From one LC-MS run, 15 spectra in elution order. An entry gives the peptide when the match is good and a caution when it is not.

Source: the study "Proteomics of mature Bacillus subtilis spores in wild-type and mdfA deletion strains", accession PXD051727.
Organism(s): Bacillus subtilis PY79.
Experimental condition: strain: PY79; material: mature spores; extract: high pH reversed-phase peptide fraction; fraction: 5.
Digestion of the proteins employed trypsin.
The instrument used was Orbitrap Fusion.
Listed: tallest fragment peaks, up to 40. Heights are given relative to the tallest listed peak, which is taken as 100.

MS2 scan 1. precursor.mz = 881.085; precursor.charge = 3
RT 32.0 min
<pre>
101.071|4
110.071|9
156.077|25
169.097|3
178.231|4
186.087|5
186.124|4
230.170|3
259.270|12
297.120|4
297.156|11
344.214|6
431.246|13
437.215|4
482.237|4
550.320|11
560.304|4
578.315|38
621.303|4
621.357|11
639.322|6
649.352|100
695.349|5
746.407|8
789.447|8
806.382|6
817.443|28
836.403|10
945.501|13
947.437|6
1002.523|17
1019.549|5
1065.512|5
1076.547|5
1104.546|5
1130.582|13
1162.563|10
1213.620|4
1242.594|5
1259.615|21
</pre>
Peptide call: (+229.16)-AQAHSFIM(+15.99)ELPDGYNTM(+15.99)LGER (40%)
Fragment matches:
836.40,y(7)
110.07,immonium H
1242.59,b(9)-H2O
101.07,immonium Q
621.30,y(5)
230.17,intact tag

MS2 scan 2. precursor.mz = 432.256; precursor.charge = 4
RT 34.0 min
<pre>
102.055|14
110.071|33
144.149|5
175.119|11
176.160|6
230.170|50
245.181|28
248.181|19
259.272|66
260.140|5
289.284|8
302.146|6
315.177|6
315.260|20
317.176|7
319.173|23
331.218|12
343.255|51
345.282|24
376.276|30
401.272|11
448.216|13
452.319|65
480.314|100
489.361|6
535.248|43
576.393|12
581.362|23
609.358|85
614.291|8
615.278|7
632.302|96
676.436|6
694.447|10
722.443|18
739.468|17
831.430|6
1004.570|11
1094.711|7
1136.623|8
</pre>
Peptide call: unidentified

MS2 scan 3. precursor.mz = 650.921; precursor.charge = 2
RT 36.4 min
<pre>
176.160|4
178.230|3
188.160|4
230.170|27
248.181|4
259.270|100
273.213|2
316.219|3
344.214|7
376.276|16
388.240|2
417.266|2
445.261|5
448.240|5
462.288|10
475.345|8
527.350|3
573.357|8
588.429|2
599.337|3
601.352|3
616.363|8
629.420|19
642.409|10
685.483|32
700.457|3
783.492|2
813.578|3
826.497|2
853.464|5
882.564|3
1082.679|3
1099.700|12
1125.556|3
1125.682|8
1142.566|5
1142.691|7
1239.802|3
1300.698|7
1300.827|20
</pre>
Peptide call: not identified

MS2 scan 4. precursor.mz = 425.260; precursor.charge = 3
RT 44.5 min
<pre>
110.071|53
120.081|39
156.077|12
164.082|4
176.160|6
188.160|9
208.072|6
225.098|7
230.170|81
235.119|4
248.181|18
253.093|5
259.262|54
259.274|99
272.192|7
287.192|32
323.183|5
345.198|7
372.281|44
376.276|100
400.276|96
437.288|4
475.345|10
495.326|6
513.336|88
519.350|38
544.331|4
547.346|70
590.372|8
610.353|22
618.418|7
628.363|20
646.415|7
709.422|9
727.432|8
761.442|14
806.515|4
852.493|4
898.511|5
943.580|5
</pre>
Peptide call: unassigned

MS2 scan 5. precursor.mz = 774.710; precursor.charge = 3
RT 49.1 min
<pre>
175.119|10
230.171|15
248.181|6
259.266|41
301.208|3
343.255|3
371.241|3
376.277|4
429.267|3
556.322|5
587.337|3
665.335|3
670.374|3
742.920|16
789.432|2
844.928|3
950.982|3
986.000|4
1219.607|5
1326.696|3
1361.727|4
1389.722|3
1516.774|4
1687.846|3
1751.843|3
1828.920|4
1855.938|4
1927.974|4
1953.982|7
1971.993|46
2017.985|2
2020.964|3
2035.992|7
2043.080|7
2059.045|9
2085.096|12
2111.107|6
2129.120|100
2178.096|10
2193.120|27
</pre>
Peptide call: unidentified

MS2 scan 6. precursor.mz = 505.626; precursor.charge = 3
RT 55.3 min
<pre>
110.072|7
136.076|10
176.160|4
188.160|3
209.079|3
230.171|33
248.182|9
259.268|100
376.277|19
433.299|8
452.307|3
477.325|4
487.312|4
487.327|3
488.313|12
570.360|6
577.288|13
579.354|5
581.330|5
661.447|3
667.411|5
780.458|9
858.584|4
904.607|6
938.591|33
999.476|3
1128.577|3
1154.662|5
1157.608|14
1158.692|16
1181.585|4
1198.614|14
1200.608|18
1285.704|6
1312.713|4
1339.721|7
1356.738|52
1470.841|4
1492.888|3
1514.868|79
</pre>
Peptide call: no reliable match

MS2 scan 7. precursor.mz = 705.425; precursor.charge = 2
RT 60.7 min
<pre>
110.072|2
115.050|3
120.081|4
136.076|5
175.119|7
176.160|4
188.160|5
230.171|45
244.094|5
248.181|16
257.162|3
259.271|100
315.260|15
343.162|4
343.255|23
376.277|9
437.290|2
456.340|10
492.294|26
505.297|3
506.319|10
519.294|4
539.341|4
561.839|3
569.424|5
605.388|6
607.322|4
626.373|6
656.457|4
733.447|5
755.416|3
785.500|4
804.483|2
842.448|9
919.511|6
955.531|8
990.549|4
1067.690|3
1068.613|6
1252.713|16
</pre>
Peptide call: unassigned
Seems to contain ions of: (+229.16)-IILSESYK(+229.16) (2+, m/z 705.93): y(1) 376.28, b(2) 456.34, y(2) 539.34, b(3) 569.42, y(3) 626.37, b(4) 656.46, y(4) 755.42, b(5) 785.50, y(5) 842.45, y(6) 955.53, y(7) 1068.61

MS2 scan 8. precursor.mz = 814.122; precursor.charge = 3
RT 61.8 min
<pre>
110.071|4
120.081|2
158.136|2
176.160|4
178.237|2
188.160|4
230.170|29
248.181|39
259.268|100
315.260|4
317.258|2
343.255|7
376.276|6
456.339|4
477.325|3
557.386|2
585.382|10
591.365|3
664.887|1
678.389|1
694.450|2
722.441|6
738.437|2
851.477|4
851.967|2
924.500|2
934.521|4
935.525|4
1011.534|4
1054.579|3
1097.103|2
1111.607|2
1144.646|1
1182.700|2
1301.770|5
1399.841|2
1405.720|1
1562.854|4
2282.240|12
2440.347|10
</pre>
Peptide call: unidentified

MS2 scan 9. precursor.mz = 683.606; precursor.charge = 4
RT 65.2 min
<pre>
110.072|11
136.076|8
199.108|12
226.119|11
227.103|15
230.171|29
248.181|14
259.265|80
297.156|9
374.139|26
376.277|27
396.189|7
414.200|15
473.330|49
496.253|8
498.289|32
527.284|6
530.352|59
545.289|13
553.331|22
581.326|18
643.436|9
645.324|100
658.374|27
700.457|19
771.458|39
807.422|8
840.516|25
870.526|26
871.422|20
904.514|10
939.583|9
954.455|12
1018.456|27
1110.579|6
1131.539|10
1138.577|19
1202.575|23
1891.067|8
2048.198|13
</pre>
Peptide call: no confident match

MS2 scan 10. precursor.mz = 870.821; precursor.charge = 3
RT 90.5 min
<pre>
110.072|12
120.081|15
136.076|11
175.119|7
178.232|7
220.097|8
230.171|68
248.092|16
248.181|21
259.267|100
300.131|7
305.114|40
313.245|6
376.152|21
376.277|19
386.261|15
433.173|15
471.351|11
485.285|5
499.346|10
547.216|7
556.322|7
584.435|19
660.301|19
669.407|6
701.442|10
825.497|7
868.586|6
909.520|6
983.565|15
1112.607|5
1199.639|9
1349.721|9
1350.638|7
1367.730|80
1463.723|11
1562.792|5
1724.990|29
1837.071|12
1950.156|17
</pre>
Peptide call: unidentified

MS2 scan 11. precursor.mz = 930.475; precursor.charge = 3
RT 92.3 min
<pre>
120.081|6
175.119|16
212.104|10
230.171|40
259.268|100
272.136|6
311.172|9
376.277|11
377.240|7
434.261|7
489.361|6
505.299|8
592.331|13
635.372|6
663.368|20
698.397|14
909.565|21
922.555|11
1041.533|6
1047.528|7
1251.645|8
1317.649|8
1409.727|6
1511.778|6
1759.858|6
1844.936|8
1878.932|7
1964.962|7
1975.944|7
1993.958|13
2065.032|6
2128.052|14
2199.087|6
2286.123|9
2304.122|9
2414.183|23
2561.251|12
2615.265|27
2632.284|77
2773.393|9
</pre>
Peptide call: no peptide assigned

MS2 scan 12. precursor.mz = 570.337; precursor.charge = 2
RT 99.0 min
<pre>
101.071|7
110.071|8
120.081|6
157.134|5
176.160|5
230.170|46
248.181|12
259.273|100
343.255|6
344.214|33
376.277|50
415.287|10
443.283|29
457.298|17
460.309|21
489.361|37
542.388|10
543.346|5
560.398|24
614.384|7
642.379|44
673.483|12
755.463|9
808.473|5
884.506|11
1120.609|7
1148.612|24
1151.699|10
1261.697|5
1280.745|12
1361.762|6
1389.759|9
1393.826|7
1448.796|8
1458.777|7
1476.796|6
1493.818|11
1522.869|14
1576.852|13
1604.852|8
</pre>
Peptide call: no confident match

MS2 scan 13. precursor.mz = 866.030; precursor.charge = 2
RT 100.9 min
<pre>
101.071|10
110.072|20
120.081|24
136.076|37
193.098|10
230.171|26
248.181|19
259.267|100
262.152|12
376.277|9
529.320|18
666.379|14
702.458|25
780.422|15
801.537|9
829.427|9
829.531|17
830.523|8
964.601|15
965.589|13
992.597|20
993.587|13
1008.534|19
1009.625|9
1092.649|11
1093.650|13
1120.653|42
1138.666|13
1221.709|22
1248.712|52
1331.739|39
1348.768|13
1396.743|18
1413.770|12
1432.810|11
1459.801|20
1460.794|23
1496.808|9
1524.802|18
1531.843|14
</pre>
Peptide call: unknown

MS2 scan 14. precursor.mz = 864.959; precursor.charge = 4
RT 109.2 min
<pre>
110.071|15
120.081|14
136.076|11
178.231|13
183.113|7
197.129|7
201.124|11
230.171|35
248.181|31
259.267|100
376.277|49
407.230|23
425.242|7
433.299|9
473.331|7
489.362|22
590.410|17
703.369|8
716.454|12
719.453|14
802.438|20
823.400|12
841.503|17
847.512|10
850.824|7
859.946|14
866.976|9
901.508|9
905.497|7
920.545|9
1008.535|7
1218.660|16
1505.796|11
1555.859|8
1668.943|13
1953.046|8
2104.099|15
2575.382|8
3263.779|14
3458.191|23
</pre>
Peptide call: not identified

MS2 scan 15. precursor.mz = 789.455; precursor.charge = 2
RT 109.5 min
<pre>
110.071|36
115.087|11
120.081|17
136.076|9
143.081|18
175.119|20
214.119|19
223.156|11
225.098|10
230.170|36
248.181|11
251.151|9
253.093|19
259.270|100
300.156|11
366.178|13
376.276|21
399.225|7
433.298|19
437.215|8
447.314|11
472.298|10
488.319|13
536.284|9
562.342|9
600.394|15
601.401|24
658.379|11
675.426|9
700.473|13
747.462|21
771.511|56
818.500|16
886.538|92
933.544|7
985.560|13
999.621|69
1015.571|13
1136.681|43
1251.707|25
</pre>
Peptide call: no peptide assigned